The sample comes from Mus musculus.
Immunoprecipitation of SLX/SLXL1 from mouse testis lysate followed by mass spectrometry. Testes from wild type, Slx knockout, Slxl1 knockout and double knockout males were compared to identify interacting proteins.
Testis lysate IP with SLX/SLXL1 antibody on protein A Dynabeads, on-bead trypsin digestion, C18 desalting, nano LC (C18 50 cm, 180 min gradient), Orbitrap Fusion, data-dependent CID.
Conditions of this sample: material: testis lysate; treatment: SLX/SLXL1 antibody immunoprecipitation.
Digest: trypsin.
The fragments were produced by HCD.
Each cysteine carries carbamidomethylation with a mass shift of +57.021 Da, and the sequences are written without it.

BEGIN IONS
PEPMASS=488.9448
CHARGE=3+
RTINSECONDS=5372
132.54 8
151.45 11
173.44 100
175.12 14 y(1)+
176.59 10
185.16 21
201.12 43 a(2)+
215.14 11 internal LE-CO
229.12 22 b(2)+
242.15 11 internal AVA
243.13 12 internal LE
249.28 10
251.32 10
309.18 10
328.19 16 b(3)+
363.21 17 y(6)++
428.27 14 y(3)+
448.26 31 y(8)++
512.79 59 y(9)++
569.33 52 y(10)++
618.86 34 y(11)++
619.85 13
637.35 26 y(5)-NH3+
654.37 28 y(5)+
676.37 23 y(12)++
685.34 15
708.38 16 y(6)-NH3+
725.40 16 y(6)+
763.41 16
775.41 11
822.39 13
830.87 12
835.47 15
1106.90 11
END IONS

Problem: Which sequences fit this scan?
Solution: LDVLEAVAPERPR 0.99

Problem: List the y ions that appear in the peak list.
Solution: y1, y3, y5, y6, y8, y9, y10, y11 and y12.

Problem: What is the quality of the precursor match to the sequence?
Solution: The expected m/z is 488.9438, making the error +2.0 ppm.